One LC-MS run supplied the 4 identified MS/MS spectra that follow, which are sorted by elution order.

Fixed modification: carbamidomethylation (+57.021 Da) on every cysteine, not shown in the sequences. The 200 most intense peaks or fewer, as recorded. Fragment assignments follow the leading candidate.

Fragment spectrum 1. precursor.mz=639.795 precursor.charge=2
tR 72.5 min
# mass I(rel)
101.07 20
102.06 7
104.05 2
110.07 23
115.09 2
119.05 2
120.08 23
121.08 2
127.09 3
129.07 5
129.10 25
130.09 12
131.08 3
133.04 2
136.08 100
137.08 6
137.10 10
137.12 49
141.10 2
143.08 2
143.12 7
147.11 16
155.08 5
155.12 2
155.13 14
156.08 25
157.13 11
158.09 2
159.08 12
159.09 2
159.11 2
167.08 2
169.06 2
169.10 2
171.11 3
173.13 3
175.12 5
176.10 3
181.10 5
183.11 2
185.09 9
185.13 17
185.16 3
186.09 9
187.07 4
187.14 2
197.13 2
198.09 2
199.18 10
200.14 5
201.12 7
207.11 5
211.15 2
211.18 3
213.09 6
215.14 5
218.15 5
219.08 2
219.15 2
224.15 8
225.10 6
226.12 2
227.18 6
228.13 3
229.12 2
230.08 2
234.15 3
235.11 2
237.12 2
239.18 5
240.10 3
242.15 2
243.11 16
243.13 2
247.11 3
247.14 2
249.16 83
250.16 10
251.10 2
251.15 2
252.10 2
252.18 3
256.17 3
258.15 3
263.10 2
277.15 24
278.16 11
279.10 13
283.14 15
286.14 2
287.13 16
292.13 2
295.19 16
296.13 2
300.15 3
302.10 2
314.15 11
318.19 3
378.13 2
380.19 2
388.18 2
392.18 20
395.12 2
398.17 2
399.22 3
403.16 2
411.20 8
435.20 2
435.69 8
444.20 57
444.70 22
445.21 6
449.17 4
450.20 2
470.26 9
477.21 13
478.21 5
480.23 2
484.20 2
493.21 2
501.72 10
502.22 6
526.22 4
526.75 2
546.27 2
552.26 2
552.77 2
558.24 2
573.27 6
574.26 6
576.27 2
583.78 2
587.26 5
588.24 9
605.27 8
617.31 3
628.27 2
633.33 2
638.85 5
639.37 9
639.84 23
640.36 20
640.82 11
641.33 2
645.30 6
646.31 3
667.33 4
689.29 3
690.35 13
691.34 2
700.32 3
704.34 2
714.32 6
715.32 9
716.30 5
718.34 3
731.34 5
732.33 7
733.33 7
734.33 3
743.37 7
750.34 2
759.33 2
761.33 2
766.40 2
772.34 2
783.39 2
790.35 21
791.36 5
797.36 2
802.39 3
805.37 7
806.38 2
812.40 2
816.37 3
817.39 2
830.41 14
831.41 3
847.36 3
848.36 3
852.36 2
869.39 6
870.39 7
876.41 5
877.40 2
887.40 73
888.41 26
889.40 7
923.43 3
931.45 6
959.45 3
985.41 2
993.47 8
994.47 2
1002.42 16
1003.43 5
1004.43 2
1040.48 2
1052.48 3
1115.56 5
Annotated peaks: y1 +H (156.08) | y2 +S (243.11) | y3 +A (314.15) | y4 +Y (477.21) | y5 +Q (605.27) | y6 +Q (733.33) | y7 +G (790.35) | y8 +P (887.40) | y8^2+ (444.20) | y9 +D (1002.42) | y9^2+ (501.72) | b2 +LY (277.15) | b3 +D (392.18) | y2-H2O (225.10) | y3-H2O (296.13) | y5-H2O (587.26) | y5-NH3 (588.24) | y6-H2O (715.32) | y6-NH3 (716.30) | y7-H2O (772.34) | y8-H2O (869.39) | y8-H2O^2+ (435.20) | y8-NH3^2+ (435.69) | y9-NH3 (985.41) | y9-NH3^2+ (493.21) | a2 (249.16) | int(PG-CO) (127.09) | int(AS-CO) (131.08) | int(PG) (155.08) | int(GQ-CO) (158.09) | int(AS) (159.08) | int(DP-CO) (185.09) | int(GQ) (186.09) | int(YA-CO) (207.11) | int(DP) (213.09) | int(YA) (235.11) | int(YD-CO) (251.10) | int(YD) (279.10) | int(PGQ) (283.14) | int(QY) (292.13) | int(DPGQ) (398.17) | int(PGQQ) (411.20) | int(QYAS) (450.20) | int(PGQQY) (574.26) | int(PGQQYA) (645.30) | imm. Q (101.07) | imm. H (110.07) | imm. Y (136.08) | imm. Y 13C (137.08) | a2 13C (250.16) | b2 13C (278.16) | y8^2+ 13C (444.70) | y8^2+ 13C2 (445.21) | y4 13C (478.21) | y9^2+ 13C (502.22) | int(PGQQYA) 13C (646.31) | y6 13C (734.33) | y7 13C (791.36) | y8-H2O 13C (870.39) | y8 13C (888.41) | y8 13C2 (889.40) | y9 13C (1003.43)
Top candidate: LYDPGQQYASH (confidence 99%)
Formula: C57H79N15O19 | Bond coverage: 9 of 10

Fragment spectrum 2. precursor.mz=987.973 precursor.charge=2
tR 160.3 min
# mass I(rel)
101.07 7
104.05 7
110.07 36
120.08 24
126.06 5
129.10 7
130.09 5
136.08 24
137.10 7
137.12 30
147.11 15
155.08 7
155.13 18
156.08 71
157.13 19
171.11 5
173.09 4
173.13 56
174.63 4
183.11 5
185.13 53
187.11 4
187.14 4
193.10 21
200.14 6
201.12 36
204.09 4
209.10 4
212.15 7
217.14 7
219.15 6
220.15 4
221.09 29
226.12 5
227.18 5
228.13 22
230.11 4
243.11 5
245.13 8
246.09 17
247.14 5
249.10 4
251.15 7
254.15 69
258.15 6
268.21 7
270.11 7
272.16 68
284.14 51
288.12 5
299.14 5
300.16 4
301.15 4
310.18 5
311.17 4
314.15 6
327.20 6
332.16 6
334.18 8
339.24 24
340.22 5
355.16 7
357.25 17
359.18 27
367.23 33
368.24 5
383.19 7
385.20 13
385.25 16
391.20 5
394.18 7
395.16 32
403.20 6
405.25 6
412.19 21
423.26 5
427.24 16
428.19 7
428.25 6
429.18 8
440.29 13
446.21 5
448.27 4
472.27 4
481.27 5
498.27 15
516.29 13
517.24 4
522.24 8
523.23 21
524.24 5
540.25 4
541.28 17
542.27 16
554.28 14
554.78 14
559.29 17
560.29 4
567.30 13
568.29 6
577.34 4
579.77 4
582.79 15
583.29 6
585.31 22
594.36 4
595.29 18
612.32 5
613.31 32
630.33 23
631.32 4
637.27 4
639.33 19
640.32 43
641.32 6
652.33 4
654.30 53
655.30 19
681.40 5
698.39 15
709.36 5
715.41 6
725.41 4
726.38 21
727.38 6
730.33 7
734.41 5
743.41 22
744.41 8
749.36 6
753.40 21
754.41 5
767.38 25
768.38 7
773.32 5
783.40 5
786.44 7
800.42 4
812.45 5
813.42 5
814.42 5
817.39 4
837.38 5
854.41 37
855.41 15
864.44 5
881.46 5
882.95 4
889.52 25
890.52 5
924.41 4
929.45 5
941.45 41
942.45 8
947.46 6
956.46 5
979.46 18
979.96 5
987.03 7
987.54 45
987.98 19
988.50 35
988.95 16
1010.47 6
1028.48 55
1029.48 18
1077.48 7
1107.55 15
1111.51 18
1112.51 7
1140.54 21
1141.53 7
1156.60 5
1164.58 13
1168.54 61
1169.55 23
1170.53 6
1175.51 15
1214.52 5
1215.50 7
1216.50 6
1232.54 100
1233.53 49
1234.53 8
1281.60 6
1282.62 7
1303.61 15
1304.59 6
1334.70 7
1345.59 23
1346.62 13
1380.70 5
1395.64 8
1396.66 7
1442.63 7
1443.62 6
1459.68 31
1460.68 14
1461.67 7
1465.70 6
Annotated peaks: y1 +H (156.08) | y3 +GA (284.14) | y4 +Q (412.19) | y5 +Q (540.25) | y6 +N (654.30) | y7 +L (767.38) | y8 +S (854.41) | y9 +S (941.45) | y10 +S (1028.48) | y11 +M[Oxidation] (1175.51) | y12 +G (1232.54) | y14 +NL (1459.68) | y14^2+ (730.33) | b2 +LA (185.13) | b3 +S (272.16) | b4 +L (385.25) | b5 +M (516.29) | b6 +N (630.33) | b7 +L (743.41) | b9 +GM[Oxidation] (947.46) | y2-H2O (209.10) | y4-H2O (394.18) | y4-NH3 (395.16) | y5-NH3 (523.23) | y6-NH3 (637.27) | y8-NH3 (837.38) | y10-H2O (1010.47) | y11-CH4SO (1111.51) | y12-CH4SO (1168.54) | y12-H2O (1214.52) | y12-NH3 (1215.50) | y14-NH3 (1442.63) | b3-H2O (254.15) | b4-H2O (367.23) | b5-H2O (498.27) | b6-H2O (612.32) | b6-NH3 (613.31) | b7-H2O (725.41) | b7-NH3 (726.38) | b8-NH3 (783.40) | b9-H2O (929.45) | a2 (157.13) | a4 (357.25) | a7 (715.41) | precursor-NH3^2+ (979.46) | precursor^2+ (987.98) | int(LG) (171.11) | int(SL-CO) (173.13) | int(SL-H2O) (183.11) | int(NL-CO) (200.14) | int(SL) (201.12) | int(LM-CO) (217.14) | int(NL) (228.13) | int(NQ) (243.11) | int(LM) (245.13) | int(MN) (246.09) | int(SLM-H2O) (314.15) | int(SLM) (332.16) | int(LMN) (359.18) | int(ASLM) (403.20) | int(SLMN) (446.21) | imm. Q (101.07) | imm. M (104.05) | imm. H (110.07) | b4-H2O 13C (368.24) | y6 13C (655.30) | y8 13C (855.41) | y10 13C (1029.48) | y11-CH4SO 13C (1112.51) | y12-CH4SO 13C (1169.55) | y12-NH3 13C (1216.50) | y12 13C (1233.53) | y12 13C2 (1234.53) | y14 13C (1460.68) | y14 13C2 (1461.67)
Top candidate: LASLMNLGM[Oxidation]SSSLNQQGAH (confidence 99%)
Formula: C80H135N25O29S2 | Bond coverage: 16 of 18

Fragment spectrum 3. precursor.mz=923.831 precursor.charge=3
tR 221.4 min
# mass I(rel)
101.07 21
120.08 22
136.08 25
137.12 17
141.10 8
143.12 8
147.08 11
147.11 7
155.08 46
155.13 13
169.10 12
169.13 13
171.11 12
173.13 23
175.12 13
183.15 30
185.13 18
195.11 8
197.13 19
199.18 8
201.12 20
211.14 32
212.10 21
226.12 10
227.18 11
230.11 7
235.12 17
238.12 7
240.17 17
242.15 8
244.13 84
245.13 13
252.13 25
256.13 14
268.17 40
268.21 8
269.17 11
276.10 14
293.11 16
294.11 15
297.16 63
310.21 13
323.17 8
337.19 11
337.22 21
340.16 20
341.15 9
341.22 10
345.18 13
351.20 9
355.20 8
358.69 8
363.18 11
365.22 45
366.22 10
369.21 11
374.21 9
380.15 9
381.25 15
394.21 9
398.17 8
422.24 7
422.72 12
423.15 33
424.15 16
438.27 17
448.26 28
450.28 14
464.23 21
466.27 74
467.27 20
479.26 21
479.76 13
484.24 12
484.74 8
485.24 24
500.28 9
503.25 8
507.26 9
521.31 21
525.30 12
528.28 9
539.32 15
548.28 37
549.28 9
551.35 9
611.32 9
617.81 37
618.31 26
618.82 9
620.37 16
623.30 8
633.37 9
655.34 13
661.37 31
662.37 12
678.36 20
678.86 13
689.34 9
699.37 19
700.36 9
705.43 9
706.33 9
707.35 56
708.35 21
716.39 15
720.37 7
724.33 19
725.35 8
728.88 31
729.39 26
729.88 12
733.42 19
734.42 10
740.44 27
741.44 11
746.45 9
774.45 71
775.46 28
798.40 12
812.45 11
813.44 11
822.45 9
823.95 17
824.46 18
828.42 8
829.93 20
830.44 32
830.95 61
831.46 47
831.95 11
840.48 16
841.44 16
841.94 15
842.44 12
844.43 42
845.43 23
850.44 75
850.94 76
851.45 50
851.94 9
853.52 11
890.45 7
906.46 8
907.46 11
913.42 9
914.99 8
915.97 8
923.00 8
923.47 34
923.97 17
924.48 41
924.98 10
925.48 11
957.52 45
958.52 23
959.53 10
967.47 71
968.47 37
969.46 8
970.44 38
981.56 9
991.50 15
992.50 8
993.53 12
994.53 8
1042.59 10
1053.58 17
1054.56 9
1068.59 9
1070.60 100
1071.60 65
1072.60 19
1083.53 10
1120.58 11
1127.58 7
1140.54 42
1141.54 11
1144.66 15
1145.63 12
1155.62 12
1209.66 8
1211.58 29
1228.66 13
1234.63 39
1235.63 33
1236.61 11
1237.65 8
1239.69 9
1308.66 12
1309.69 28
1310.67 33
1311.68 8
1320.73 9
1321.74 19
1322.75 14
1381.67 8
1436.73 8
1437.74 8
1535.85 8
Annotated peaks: y1 +Q (147.08) | y2 +P (244.13) | y3 +T (345.18) | y6 +PHQ (707.35) | y8 +PY (967.47) | y8^2+ (484.24) | y11 +PGL (1234.63) | y11^2+ (617.81) | y16^2+ (850.44) | b2 +PA (169.10) | b3 +Q (297.16) | b4 +P (394.21) | b6 +PG (548.28) | b9 +PAQ (844.43) | b10 +I (957.52) | b11 +L (1070.60) | b14 +PPG (1321.74) | b16 +LT (1535.85) | y2-H2O (226.12) | y6-H2O (689.34) | y16-H2O^2+ (841.44) | y20-NH3^2+ (1054.56) | y24-NH3^2+ (1228.66) | b11-NH3 (1053.58) | a2 (141.10) | a3 (269.17) | int(TPG-H2O) (238.12) | int(PPG) (252.13) | int(TPG) (256.13) | int(PGL) (268.17) | int(QPP) (323.17) | int(PHQ) (363.18) | int(LPPG) (365.22) | int(PGLT) (369.21) | int(LPY) (374.21) | int(PHQT) (464.23) | int(PPGLT) (466.27) | int(PGLPY) (528.28) | int(PYPHQ) (623.30) | imm. Q (101.07) | imm. Y (136.08) | y2 13C (245.13) | int(LPPG) 13C (366.22) | int(PPGLT) 13C (467.27) | y8^2+ 13C (484.74) | b6 13C (549.28) | y11^2+ 13C (618.31) | y11^2+ 13C2 (618.82) | y6 13C (708.35) | b9 13C (845.43) | y16^2+ 13C (850.94) | y16^2+ 13C2 (851.45) | y16^2+ 13C3 (851.94) | b10 13C (958.52) | b10 13C2 (959.53) | y8 13C (968.47) | y8 13C2 (969.46) | b11 13C (1071.60) | b11 13C2 (1072.60) | y11 13C (1235.63)
Top candidate: PAQPPGPAQILPPGLTPGLPYPHQTPQ (confidence 99%)
Formula: C129H197N33O35 | Bond coverage: 14 of 26

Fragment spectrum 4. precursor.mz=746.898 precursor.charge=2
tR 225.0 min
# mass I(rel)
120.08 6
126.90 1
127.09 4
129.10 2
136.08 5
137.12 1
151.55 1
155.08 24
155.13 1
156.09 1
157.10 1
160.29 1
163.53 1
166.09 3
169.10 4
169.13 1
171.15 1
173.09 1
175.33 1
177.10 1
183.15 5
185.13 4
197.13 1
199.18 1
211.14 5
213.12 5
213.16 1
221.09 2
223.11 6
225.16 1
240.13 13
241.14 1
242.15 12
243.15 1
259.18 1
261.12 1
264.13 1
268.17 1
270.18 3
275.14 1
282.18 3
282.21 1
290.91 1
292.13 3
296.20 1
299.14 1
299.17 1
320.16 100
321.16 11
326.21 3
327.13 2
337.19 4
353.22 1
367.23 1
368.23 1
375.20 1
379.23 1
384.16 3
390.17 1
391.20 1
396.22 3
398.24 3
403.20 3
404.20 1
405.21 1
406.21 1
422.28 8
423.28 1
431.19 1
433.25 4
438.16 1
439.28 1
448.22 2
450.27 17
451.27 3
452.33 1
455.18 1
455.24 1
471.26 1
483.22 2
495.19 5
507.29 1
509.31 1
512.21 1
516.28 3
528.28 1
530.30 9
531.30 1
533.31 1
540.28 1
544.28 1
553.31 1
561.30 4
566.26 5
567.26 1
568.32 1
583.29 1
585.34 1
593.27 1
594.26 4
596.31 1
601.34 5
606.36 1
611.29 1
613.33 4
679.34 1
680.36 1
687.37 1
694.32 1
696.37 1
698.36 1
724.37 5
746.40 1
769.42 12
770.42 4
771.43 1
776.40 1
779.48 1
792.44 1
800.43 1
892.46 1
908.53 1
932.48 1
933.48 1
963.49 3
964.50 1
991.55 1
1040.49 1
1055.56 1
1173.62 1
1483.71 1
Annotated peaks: y1 +F (166.09) | y2 +G (223.11) | y3 +P (320.16) | y4 +L (433.25) | y5 +P (530.30) | y6 +A (601.34) | y8 +PA (769.42) | y9 +Y (932.48) | b2 +GV (157.10) | b3 +I (270.18) | b4 +Q (398.24) | b5 +Y (561.30) | b6 +Y (724.37) | b8 +PA (892.46) | b9 +A (963.49) | b11 +PL (1173.62) | b5-NH3 (544.28) | a2 (129.10) | a5 (533.31) | a6 (696.37) | int(PG-CO) (127.09) | int(PG) (155.08) | int(PA) (169.10) | int(PL-CO) (183.15) | int(PL) (211.14) | int(VI) (213.16) | int(PAA) (240.13) | int(IQ) (242.15) | int(YP) (261.12) | int(QY-CO) (264.13) | int(LPG) (268.17) | int(APL) (282.18) | int(QY) (292.13) | int(YY-CO) (299.14) | int(YY) (327.13) | int(PAAP) (337.19) | int(AAPL) (353.22) | int(APLP) (379.23) | int(YPAA) (403.20) | int(PAAPL) (450.27) | imm. F (120.08) | imm. Y (136.08) | int(PG) 13C (156.09) | int(PAA) 13C (241.14) | int(IQ) 13C (243.15) | y3 13C (321.16) | int(YPAA) 13C (404.20) | int(PAAPL) 13C (451.27) | y5 13C (531.30) | y8 13C (770.42) | y8 13C2 (771.43) | y9 13C (933.48) | b9 13C (964.50)
Top candidate: GVIQYYPAAPLPGF (confidence 99%)
Formula: C74H105N15O18 | Bond coverage: 11 of 13

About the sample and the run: Sample species: Homo sapiens. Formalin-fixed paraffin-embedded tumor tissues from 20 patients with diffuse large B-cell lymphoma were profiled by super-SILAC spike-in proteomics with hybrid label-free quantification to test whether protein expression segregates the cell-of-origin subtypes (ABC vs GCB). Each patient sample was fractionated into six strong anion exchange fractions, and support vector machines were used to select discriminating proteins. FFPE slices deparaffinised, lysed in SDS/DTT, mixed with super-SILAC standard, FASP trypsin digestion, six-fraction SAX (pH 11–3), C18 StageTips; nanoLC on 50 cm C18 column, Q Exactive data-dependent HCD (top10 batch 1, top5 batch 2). Sample details: material: formalin-fixed paraffin-embedded tumor tissue; clinical group: diffuse large B-cell lymphoma; mixed: patient tumor and super-SILAC cell line standard; extract: tryptic peptides, strong anion exchange fractionation. The data were collected using HCD fragmentation.